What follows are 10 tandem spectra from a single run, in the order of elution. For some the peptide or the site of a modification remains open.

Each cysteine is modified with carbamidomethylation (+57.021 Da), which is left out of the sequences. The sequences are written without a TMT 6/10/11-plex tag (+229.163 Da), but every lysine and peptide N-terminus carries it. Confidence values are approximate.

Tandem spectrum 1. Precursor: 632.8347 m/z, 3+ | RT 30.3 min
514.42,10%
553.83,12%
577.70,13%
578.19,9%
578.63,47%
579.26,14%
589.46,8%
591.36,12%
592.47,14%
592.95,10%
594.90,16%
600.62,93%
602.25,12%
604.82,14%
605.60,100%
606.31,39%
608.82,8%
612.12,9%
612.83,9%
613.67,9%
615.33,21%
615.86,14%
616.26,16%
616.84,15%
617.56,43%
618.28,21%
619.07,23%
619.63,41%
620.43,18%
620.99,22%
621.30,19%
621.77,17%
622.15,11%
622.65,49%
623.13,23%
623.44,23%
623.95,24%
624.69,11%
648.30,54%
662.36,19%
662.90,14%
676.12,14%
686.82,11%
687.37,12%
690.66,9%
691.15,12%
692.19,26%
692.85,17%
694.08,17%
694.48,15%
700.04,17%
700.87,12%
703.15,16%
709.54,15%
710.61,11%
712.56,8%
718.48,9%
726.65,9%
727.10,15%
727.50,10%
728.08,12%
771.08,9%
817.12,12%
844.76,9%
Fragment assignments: no ion series assigned
Peptide candidates: unknown

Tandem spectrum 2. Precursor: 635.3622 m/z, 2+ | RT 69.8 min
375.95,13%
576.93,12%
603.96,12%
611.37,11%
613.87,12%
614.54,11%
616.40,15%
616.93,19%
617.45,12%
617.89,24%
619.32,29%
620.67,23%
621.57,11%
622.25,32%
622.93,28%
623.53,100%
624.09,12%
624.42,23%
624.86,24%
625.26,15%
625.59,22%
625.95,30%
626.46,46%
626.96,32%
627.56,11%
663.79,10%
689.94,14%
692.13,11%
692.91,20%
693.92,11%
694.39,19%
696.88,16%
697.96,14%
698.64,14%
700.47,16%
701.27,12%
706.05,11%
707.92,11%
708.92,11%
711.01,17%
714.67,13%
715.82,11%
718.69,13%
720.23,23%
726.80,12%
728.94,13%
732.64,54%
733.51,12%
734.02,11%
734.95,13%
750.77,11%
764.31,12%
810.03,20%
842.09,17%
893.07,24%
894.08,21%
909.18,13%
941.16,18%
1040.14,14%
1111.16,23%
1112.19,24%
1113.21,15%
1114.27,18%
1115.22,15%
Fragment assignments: no ion series assigned
Peptide candidates: none found

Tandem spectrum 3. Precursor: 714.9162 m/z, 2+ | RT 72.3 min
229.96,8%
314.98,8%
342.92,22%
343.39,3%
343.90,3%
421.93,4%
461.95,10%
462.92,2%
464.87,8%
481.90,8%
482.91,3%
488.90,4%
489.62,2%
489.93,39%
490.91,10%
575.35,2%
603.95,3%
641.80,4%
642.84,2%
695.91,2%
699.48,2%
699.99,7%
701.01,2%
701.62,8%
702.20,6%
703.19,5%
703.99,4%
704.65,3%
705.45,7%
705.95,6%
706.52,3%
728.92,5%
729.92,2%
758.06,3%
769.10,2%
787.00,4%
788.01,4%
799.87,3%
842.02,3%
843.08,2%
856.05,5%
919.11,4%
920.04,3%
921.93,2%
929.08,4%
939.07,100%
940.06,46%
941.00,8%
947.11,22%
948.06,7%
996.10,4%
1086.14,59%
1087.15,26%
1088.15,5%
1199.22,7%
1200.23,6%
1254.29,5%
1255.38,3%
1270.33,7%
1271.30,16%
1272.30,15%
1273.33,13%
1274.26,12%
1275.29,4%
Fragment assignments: 481.90 = y4, 728.92 = y6 +SC, 842.02 = y7 +L, 939.07 = y8 +P, 1086.14 = y9 +F, 342.92 = b1 +L, 489.93 = b2 +F, 699.99 = b4 +PL, 787.00 = b5 +S, 947.11 = b6 +C, 1254.29 = b9 +PPL, 464.87 = y4-NH3, 769.10 = b5-H2O, 929.08 = b6-H2O, 314.98 = a1, 461.95 = a2, 482.91 = y4+i, 490.91 = b2+i, 701.01 = b4+i, 729.92 = y6+i, 940.06 = y8+i, 948.06 = b6+i, 1087.15 = y9+i, 1255.38 = b9+i
Peptide candidates: {"LFPLSCPPLR": "98%"}
Organism: Homo sapiens

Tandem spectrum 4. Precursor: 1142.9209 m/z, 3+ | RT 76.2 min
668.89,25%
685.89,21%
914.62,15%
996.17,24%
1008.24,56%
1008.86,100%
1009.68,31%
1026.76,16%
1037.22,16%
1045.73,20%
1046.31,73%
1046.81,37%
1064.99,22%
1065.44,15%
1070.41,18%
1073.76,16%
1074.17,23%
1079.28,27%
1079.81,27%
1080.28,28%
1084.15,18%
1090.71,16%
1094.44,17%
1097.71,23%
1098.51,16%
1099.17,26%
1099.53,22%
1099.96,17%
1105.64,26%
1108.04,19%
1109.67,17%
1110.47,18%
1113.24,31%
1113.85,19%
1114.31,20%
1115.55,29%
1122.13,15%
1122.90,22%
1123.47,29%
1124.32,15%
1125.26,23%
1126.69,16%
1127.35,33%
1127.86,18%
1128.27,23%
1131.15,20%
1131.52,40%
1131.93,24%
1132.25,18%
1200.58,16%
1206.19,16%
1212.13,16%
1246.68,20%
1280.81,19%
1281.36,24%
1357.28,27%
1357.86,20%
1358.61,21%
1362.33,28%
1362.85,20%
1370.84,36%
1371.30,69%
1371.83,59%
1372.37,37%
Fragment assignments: no ion series assigned
Peptide candidates: not identified

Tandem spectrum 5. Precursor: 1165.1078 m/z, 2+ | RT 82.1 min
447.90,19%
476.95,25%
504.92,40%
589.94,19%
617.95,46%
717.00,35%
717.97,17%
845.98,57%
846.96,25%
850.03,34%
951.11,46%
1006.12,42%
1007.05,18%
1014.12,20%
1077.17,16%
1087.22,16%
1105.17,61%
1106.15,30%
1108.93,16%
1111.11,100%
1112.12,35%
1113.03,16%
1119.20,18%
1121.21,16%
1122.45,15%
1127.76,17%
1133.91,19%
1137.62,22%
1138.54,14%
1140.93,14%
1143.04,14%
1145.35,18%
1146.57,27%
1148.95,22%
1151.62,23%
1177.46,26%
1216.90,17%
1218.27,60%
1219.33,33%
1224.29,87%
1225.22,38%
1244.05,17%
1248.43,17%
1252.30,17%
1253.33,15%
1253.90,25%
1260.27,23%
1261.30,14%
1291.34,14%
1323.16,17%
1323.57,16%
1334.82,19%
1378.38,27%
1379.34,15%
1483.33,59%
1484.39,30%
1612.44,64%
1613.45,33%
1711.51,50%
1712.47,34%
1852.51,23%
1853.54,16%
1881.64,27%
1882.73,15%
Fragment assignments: 850.03 = y5, 951.11 = y6 +T, 1111.11 = y7 +C, 1224.29 = y8 +L, 1483.33 = y10 +CV, 1612.44 = y11 +E, 1711.51 = y12 +V, 1881.64 = y14 +GI, 447.90 = b2 +AF, 504.92 = b3 +G, 617.95 = b4 +I, 717.00 = b5 +V, 1006.12 = b7 +EC, 1105.17 = b8 +V, 1218.27 = b9 +L, 1378.38 = b10 +C, 1852.51 = b14, 1087.22 = b8-H2O, 589.94 = a4, 1077.17 = a8, 476.95 = y2 or a3, 717.97 = b5+i, 1007.05 = b7+i, 1106.15 = b8+i, 1112.12 = y7+i, 1219.33 = b9+i, 1225.22 = y8+i, 1379.34 = b10+i, 1484.39 = y10+i, 1613.45 = y11+i, 1712.47 = y12+i, 1853.54 = b14+i, 1882.73 = y14+i
Peptide candidates: {"AFGIVECVLCTCNVTK": "95%"}
Organism: Homo sapiens

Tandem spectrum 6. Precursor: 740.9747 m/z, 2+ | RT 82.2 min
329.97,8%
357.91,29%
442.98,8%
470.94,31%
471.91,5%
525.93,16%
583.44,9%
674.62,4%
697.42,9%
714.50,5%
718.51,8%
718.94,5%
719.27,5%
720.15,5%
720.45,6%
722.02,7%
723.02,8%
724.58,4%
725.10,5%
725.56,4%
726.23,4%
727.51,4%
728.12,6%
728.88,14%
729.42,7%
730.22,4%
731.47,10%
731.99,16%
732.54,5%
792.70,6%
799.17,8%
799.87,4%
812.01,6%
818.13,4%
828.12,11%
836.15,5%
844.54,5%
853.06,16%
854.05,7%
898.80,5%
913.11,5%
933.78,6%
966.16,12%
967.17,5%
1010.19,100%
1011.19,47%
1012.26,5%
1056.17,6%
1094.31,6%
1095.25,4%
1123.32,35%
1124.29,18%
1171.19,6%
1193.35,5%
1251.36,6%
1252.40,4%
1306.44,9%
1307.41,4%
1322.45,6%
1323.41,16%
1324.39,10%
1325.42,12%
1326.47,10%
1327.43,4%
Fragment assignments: 913.11 = y8, 1010.19 = y9 +P, 1123.32 = y10 +L, 357.91 = b1 +Q, 470.94 = b2 +L, 853.06 = b6, 966.16 = b7 +L, 1094.31 = b8 +Q, 1193.35 = b9 +V, 1306.44 = b10 +L, 722.02 = b5-H2O, 836.15 = b6-NH3, 329.97 = a1, 442.98 = a2, 731.47 = parent-H2O²⁺, 471.91 = b2+i, 854.05 = b6+i, 967.17 = b7+i, 1011.19 = y9+i, 1095.25 = b8+i, 1124.29 = y10+i, 1307.41 = b10+i
Peptide candidates: {"QLPTALLQVLR": "95%"}
Organism: Homo sapiens

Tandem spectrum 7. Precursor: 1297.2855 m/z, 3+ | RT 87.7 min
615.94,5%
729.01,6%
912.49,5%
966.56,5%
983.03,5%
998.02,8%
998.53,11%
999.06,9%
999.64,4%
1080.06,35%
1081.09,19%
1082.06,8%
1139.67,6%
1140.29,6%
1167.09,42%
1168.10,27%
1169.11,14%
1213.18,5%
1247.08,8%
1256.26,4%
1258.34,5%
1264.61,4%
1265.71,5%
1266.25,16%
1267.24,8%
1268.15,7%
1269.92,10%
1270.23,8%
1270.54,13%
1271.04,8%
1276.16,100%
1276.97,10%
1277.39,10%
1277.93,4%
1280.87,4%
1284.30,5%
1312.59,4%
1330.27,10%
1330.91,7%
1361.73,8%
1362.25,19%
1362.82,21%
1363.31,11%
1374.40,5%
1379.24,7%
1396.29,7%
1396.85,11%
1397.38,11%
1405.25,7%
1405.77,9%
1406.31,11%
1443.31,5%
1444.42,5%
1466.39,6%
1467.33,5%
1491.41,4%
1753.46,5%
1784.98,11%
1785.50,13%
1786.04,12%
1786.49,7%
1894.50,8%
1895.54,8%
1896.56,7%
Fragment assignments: 983.03 = y8, 1080.06 = y9 +P, 1167.09 = y10 +S, 1266.25 = y11 +V, 1379.24 = y12 +L, 1466.39 = y13 +S, 1894.50 = y18, 615.94 = b3 +SLW, 729.01 = b4 +I, 1443.31 = b10, 998.53 = b16²⁺, 1312.59 = b23²⁺, 1405.77 = b25²⁺ +VS, 1784.98 = b32²⁺, 1247.08 = b22-H2O²⁺, 1362.25 = b24²⁺ or y12-NH3, 1396.85 = b25-NH3²⁺ or b25-H2O²⁺, 1081.09 = y9+i, 1168.10 = y10+i, 1267.24 = y11+i, 1444.42 = b10+i, 1467.33 = y13+i, 1895.54 = y18+i
Peptide candidates: {"SLWIGYSFLM(ox)HTAAGDEGGGQSLVSPGSCLEDFR": "90%"}
Organism: Homo sapiens

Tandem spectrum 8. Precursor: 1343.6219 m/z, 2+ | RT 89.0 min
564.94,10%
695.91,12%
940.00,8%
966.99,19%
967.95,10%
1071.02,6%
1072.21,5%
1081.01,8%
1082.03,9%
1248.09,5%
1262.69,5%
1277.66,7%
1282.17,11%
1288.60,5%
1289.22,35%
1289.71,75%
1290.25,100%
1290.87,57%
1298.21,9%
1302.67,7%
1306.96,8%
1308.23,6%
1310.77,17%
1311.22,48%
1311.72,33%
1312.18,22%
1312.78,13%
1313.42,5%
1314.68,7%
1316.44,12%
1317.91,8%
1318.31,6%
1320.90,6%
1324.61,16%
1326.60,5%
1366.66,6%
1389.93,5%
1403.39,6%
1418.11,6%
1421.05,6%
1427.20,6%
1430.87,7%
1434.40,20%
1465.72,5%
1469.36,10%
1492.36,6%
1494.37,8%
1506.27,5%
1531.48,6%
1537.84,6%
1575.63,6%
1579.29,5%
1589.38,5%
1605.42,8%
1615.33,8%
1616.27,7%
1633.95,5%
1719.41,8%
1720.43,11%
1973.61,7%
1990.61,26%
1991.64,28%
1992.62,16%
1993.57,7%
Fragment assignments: 966.99 = y8, 1081.01 = y9 +N, 1308.23 = y11 +NI, 1615.33 = y13 +FC, 1990.61 = y16 +PFM, 564.94 = b3 +FST, 695.91 = b4 +M, 940.00 = b6 +PF, 1071.02 = b7 +M, 1492.36 = b10 +FCN, 1605.42 = b11 +I, 1719.41 = b12 +N, 1290.25 = y11-H2O, 1973.61 = y16-NH3, 967.95 = y8+i, 1072.21 = b7+i, 1616.27 = y13+i, 1991.64 = y16+i
Peptide candidates: {"FSTMPFMFCNINNVCNFASR": "90%"}
Organism: Homo sapiens

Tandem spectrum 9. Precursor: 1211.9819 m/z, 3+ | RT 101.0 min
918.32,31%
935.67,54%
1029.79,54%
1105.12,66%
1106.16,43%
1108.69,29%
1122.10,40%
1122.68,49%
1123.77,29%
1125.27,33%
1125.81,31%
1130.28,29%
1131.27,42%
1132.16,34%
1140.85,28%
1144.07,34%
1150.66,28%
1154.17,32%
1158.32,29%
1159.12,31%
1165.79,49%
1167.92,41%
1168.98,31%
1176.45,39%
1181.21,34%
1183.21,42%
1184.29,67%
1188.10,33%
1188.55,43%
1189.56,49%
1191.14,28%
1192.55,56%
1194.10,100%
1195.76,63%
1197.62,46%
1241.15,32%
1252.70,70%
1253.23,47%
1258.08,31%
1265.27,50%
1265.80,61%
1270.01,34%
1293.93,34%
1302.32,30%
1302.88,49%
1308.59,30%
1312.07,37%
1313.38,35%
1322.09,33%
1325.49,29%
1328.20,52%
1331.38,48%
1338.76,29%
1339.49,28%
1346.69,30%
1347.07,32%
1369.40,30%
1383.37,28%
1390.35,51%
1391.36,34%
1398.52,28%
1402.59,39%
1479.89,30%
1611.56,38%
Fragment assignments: no ion series assigned
Peptide candidates: unknown

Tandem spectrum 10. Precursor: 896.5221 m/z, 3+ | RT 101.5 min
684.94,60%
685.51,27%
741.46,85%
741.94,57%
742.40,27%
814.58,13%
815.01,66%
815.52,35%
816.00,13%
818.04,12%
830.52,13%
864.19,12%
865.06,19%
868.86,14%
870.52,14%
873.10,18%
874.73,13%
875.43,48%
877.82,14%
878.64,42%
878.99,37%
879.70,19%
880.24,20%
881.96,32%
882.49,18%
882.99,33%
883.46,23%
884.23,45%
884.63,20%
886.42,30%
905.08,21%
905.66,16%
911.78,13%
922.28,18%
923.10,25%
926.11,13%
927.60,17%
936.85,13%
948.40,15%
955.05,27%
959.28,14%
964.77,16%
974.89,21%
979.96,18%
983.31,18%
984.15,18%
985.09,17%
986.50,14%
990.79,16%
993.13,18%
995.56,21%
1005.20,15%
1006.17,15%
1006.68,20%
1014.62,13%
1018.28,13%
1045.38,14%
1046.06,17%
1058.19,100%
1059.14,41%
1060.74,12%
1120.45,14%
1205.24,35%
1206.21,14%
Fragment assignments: 1058.19 = y9, 1205.24 = y10 +F, 882.99 = y15²⁺, 923.10 = b7, 684.94 = b11²⁺, 741.46 = b12²⁺ +I, 815.01 = b13²⁺ +F, 1059.14 = y9+i, 1206.21 = y10+i
Peptide candidates: {"LAPDPSLVIYAIFPSGGVVADK": "60%"}

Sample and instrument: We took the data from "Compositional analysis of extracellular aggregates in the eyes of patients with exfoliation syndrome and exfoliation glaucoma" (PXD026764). Sample source (organism): Homo sapiens. Protease: trypsin. Instrument: Orbitrap Fusion, CID. Fragment masses are of low resolution, good to about 0.5 m/z.